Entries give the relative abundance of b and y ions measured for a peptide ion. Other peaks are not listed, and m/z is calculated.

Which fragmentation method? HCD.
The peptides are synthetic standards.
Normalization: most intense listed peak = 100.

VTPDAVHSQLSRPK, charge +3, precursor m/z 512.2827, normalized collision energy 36
147.1128 27 y1
201.1234 52 b2
244.1656 18 y2
400.2667 3 y3
408.2403 5 y7^2
476.7698 61 y8^2
487.2987 28 y4
526.3040 5 y9^2
561.8226 35 y10^2
600.3828 28 y5
619.3360 52 y11^2
667.8624 78 y12^2
718.3862 5 y13^2
728.4413 29 y6
815.4734 100 y7
952.5323 73 y8
1051.6007 13 y9

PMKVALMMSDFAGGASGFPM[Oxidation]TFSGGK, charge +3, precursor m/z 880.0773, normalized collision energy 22
147.1128 10 y1
204.1343 3 y2
261.1557 13 y3
348.1878 23 y4
357.1955 11 b3
420.6996 38 y8^2
456.2639 5 b4
494.2339 6 y9^2
495.2527 7 b9^2
495.2562 7 y5
527.3010 8 b5
552.7662 11 b10^2
566.2606 10 y11^2
596.3038 13 y6
626.3004 5 b11^2
630.2899 6 y13^2
640.3851 11 b6
658.8006 13 y14^2
661.8189 8 b12^2
690.3297 4 b13^2
694.3192 7 y15^2
718.8404 5 b14^2
754.3589 18 b15^2
771.4255 13 b7
797.8749 20 b16^2
826.3857 13 b17^2
840.3920 100 y8
899.9199 19 b18^2
902.4661 11 b8
987.4604 10 y9
1044.4819 39 y10
1104.5250 16 b10
1131.5139 39 y11
1202.5510 10 y12
1259.5725 7 y13
1316.5940 20 y14

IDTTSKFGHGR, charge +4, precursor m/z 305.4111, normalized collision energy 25
175.1190 7 y1
185.1033 9 y3^2
213.6140 4 y4^2
229.1183 3 b2
232.1404 19 y2
287.1483 9 y5^2
297.1595 9 y8^3
330.8420 13 y9^3
351.1957 31 y6^2
369.1993 13 y3
394.7117 59 y7^2
426.2208 46 y4
445.2356 100 y8^2
495.7594 9 y9^2
573.2892 80 y5
701.3842 12 y6
788.4162 6 y7

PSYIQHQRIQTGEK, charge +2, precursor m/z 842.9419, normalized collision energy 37
147.1128 26 y1
185.0921 55 b2
348.1554 81 b3
434.2245 42 y4
726.3569 23 b6
831.4683 28 y7
959.5269 42 y8
1096.5858 100 y9
1224.6444 64 y10

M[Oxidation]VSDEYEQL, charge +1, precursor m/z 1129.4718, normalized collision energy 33
132.1019 7 y1
247.1111 100 b2
260.1605 27 y2
334.1431 43 b3
449.1701 68 b4
578.2126 72 b5

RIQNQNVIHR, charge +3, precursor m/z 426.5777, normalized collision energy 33
156.5926 7 y2^2
175.1190 64 y1
199.6292 4 b3^2
213.1346 6 y3^2
256.6506 18 b4^2
262.6688 4 y4^2
270.1924 39 b2
312.1779 66 y2
319.6903 1 y5^2
320.6799 7 b5^2
377.7014 5 b6^2
383.7196 1 y6^2
398.2510 58 b3
425.2619 100 y3
427.2356 3 b7^2
440.7410 1 y7^2
512.2939 38 b4
524.3303 34 y4
561.3123 1 y9^2
638.3733 25 y5
640.3525 22 b5
754.3954 25 b6
766.4318 2 y6
853.4639 3 b7
880.4748 1 y7
966.5479 1 b8

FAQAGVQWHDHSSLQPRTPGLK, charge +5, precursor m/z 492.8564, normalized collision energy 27
147.1128 24 y1
219.1128 51 b2
347.1714 22 b3
384.7400 11 y7^2
414.2711 6 y4
418.2085 7 b4
440.9176 6 y12^3
479.2599 14 y13^3
505.3113 7 y9^2
524.9462 36 y14^3
548.8273 9 y10^2
574.2984 7 b6
586.9727 100 y15^3
592.3433 26 y11^2
629.6589 66 y16^3
660.8727 22 y12^2
662.6816 15 y17^3
681.6888 85 y18^3
705.3679 100 y19^3
718.3862 16 y13^2
768.4727 10 y7
786.9157 17 y14^2
879.9553 6 y15^2

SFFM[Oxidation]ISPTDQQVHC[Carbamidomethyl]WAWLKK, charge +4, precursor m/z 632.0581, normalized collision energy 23
147.1128 6 y1
235.1077 69 b2
382.1761 31 b3
529.2115 20 b4
533.6014 3 y12^3
564.7922 3 y8^2
599.6349 59 y14^3
614.3264 12 y9^2
628.6456 31 y15^3
642.2956 20 b5
666.3403 12 y16^3
678.3557 9 y10^2
715.3521 23 y17^3
729.3276 12 b6
742.3850 12 y11^2
764.3749 88 y18^3
799.8984 23 y12^2
850.4223 14 y13^2
898.9487 100 y14^2
942.4647 16 y15^2
999.0067 12 y16^2

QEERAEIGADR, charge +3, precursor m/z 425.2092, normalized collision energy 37
175.1190 58 y1
181.0951 2 y3^2
209.6059 1 y4^2
258.1085 1 b2
266.1479 1 y5^2
272.1297 1 b4^2
290.1459 12 y2
307.6483 1 b5^2
361.1830 11 y3
418.2045 100 y4
444.2383 8 y8^2
508.7596 16 y9^2
531.2885 28 y5
543.2521 1 b4
550.2543 1 b10^2
573.2809 9 y10^2
614.2892 1 b5
660.3311 5 y6
731.3682 8 y7
743.3318 2 b6
856.4159 1 b7